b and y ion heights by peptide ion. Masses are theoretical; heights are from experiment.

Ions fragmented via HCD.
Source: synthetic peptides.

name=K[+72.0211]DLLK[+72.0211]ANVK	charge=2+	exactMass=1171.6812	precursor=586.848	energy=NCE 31
mass	Abundance	Annotation
316.150	100	b2
429.234	79	b3
631.377	77	y5
857.545	77	y7
972.572	61	y8
744.461	57	y6
431.261	56	y4
147.113	37	y1
360.224	26	y3
542.318	19	b4
246.181	11	y2
742.435	5	b5
429.276	4	y7++
371.721	2	b5++
927.515	2	b7
1026.583	2	b8
813.472	2	b6
372.734	1	y6++
216.134	1	y4++
464.261	1	b7++
513.795	1	b8++

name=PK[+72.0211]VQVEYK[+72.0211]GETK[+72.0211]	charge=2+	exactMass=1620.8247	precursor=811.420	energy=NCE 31
mass	Abundance	Annotation
298.176	100	b2
1324.663	35	y10
397.245	30	b3
1225.595	24	y9
525.303	20	b4
998.468	19	y7
1097.536	17	y8
506.246	13	y4
624.372	12	b5
869.425	9	y6
449.224	8	y3
706.362	5	y5
1524.779	4	y11
753.414	3	b6
762.893	3	y11++
916.477	2	b7
377.211	1	b6++
702.356	1	b11++
1173.615	1	b9
587.311	1	b9++

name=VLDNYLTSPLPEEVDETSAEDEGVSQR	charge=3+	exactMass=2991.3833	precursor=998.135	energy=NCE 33
mass	Abundance	Annotation
1077.481	100	y10
390.210	99	y3
919.412	82	y8
990.449	81	y9
675.342	73	y6
546.299	70	y5
1178.528	61	y11
790.369	61	y7
1422.598	49	y13
175.119	39	y1
605.293	23	b5
1307.571	21	y12
303.178	19	y2
1116.594	15	b10
489.278	14	y4
1521.666	12	y14
938.906	12	y17++
213.160	9	b2
819.425	9	b7
442.230	8	b4
906.457	8	b8
1650.709	7	y15
718.377	7	b6
328.187	6	b3
1876.804	5	y17
1003.509	4	b9
1471.731	4	b13

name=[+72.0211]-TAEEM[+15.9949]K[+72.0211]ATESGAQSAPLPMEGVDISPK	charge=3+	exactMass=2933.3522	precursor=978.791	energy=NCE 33
mass	Abundance	Annotation
1282.671	100	y12
1072.534	95	y10
503.198	52	b4
331.198	47	y3
374.156	45	b3
536.771	44	y10++
244.166	38	y2
559.309	31	y5
147.113	28	y1
844.441	23	y8
715.398	21	y7
850.350	21	b6
921.387	18	b7
245.113	16	b2
875.378	16	b16++
650.234	15	b5
444.282	15	y4
975.482	13	y9

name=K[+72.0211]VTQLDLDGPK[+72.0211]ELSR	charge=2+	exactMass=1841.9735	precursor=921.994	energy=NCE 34
mass	Abundance	Annotation
858.468	100	y7
1201.606	39	y10
1543.796	29	y13
1086.579	26	y9
973.495	26	y8
1314.690	24	y11
300.192	24	b2
401.239	19	b3
175.119	15	y1
801.446	11	y6
375.235	10	y3
1442.749	8	y12
985.520	8	b8
262.151	7	y2
504.278	6	y4
529.298	5	b4
1642.865	2	y14
642.382	2	b5
757.409	2	b6
487.251	1	y8++

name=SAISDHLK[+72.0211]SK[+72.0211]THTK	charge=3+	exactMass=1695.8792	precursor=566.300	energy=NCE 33
mass	Abundance	Annotation
713.370	100	y11++
769.912	97	y12++
159.076	36	b2
973.531	34	y7
773.415	30	y6
612.341	29	y9++
1086.615	23	y8
147.113	17	y1
669.854	14	y10++
248.160	12	y2
385.219	9	y3
805.431	9	y13++
486.267	9	y4
686.383	7	y5
487.269	5	y7++
272.160	5	b3
543.811	2	y8++
924.479	2	b8

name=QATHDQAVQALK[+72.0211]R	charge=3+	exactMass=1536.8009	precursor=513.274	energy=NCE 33
mass	Abundance	Annotation
687.415	100	y5
559.356	68	y4
175.119	49	y1
752.332	31	b7
488.319	30	y3
375.235	26	y2
786.483	19	y6
553.237	18	b5
341.151	10	b6++
851.401	10	b8
857.520	8	y7
681.295	8	b6
200.103	7	b2
376.670	7	b7++
1100.606	4	y9
277.122	4	b5++
244.663	4	y3++
301.151	3	b3
344.211	2	y5++

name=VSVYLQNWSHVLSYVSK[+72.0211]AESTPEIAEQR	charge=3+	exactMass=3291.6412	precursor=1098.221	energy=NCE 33
mass	Abundance	Annotation
842.437	100	y7
1159.559	54	y10
1030.516	49	y9
1230.596	46	y11
943.484	29	y8
1517.744	24	y13
175.119	21	y1
303.178	20	y2
1426.748	15	b12
503.257	15	y4
1313.664	14	b11
1214.595	14	b10
1495.743	10	b26++
1077.536	9	b9
1430.712	9	y12
1775.911	8	b15
286.176	7	b3
1616.813	7	y14
616.341	7	y5
804.425	6	b7
1513.780	6	b13
187.108	5	b2
607.801	5	b10++

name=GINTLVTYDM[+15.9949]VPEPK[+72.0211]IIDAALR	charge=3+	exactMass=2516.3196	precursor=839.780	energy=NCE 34
mass	Abundance	Annotation
1294.737	100	y11
1068.641	69	y9
534.824	56	y9++
771.472	28	y7
430.277	26	y4
658.388	23	y6
175.119	15	y1
545.304	13	y5
386.203	12	b4
647.872	10	y11++
971.588	8	y8
171.113	7	b2
1197.684	6	y10
499.287	6	b5
288.203	6	y2
285.156	5	b3
598.356	4	b6
1393.805	3	y12
1223.598	3	b11
359.240	2	y3
977.494	2	b9
697.406	1	y12++

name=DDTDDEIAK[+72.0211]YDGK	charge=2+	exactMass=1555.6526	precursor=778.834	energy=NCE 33
mass	Abundance	Annotation
753.378	100	y6
482.225	88	y4
231.061	67	b2
682.341	55	y5
319.161	51	y3
204.134	48	y2
866.462	46	y7
332.109	35	b3
995.504	28	y8
1110.531	26	y9
1225.558	22	y10
147.113	20	y1
691.205	16	b6
447.136	12	b4
562.163	11	b5
1326.606	6	y11
804.289	4	b7

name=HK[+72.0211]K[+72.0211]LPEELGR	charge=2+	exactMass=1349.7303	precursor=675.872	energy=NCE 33
mass	Abundance	Annotation
1013.563	100	y8
700.362	67	y6
338.182	56	b2
1213.679	49	y9
813.446	40	y7
175.119	30	y1
345.224	15	y3
651.382	15	b4
538.298	12	b3
607.343	11	y9++
474.267	9	y4
1006.520	5	b7
232.140	4	y2
603.310	4	y5

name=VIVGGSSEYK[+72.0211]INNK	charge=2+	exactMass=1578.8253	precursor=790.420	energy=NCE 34
mass	Abundance	Annotation
213.160	100	b2
1268.612	73	y11
1367.680	50	y12
375.199	50	y3
488.283	37	y4
851.462	34	y6
688.399	30	y5
1067.537	21	y8
1211.590	20	y10
980.505	16	y7
261.156	14	y2
1154.569	10	y9
147.113	9	y1
312.228	4	b3
369.250	3	b4
684.344	2	y12++
534.272	2	y8++

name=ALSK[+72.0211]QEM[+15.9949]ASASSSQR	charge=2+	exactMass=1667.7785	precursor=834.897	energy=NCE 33
mass	Abundance	Annotation
722.343	100	y7
793.380	91	y8
1069.458	76	y10
564.274	69	y5
1197.516	66	y11
876.413	65	b7
635.311	64	y6
940.415	52	y9
477.242	38	y4
185.128	37	b2
175.119	30	y1
390.210	21	y3
303.178	13	y2
1484.665	12	y13
699.320	10	y12++
1397.633	10	y12
600.335	10	b5
472.277	7	b4
272.160	7	b3
729.378	5	b6
742.836	4	y13++
599.262	3	y11++
947.450	2	b8